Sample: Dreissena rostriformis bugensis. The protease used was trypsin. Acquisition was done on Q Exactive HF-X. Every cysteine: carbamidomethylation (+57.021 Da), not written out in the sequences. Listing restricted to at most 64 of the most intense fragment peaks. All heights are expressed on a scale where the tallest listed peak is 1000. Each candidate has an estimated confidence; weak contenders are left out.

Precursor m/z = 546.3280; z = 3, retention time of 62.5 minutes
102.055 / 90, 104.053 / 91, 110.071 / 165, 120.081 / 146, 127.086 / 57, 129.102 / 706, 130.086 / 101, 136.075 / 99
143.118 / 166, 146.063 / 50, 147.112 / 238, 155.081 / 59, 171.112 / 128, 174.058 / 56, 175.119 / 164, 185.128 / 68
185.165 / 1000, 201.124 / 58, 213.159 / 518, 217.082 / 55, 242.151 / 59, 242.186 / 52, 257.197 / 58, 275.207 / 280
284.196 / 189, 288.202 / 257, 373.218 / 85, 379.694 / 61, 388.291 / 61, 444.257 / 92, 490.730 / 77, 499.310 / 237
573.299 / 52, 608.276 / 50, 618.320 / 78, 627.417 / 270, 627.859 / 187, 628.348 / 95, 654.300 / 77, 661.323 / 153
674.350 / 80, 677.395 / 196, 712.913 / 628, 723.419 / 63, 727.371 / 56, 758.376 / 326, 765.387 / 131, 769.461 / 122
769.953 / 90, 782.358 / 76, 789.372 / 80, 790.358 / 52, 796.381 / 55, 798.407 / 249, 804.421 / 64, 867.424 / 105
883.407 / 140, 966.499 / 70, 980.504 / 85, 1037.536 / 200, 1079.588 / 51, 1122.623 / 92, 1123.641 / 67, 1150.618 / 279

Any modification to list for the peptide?
None.

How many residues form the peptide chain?
Residues: 16.

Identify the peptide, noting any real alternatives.
VLAVAADVRDPAAIKK, 0.99

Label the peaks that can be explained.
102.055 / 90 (?), 104.053 / 91 (?), 110.071 / 165 (?), 120.081 / 146 (?), 127.086 / 57 (?), 129.102 / 706 (y1-H2O), 130.086 / 101 (y1-NH3), 136.075 / 99 (?)
143.118 / 166 (internal AV-CO), 146.063 / 50 (?), 147.112 / 238 (y1), 155.081 / 59 (?), 171.112 / 128 (internal AV), 174.058 / 56 (?), 175.119 / 164 (?), 185.128 / 68 (internal LA)
185.165 / 1000 (a2), 201.124 / 58 (?), 213.159 / 518 (b2), 217.082 / 55 (?), 242.151 / 59 (internal AVA), 242.186 / 52 (internal IK), 257.197 / 58 (y2-H2O), 275.207 / 280 (y2)
284.196 / 189 (b3), 288.202 / 257 (?), 373.218 / 85 (?), 379.694 / 61 (?), 388.291 / 61 (y3), 444.257 / 92 (?), 490.730 / 77 (?), 499.310 / 237 (y9++)
573.299 / 52 (?), 608.276 / 50 (?), 618.320 / 78 (?), 627.417 / 270 (y6), 627.859 / 187 (y12++), 628.348 / 95 (?), 654.300 / 77 (?), 661.323 / 153 (?)
674.350 / 80 (?), 677.395 / 196 (y13++), 712.913 / 628 (y14++), 723.419 / 63 (?), 727.371 / 56 (?), 758.376 / 326 (?), 765.387 / 131 (?), 769.461 / 122 (y15++)
769.953 / 90 (?), 782.358 / 76 (?), 789.372 / 80 (?), 790.358 / 52 (?), 796.381 / 55 (?), 798.407 / 249 (?), 804.421 / 64 (?), 867.424 / 105 (?)
883.407 / 140 (?), 966.499 / 70 (?), 980.504 / 85 (?), 1037.536 / 200 (?), 1079.588 / 51 (?), 1122.623 / 92 (?), 1123.641 / 67 (?), 1150.618 / 279 (?)

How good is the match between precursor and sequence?
-3.1 ppm, based on a calculated m/z of 546.3297.

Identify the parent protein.
2,4-dienoyl-CoA reductase, mitochondrial (DPMN_170479, A0A9D4DZC3, Dreissena polymorpha), residues 61 to 76.

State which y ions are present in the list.
y1, y2, y3, y6, y9, y12, y13, y14 and y15.

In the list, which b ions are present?
b2 and b3.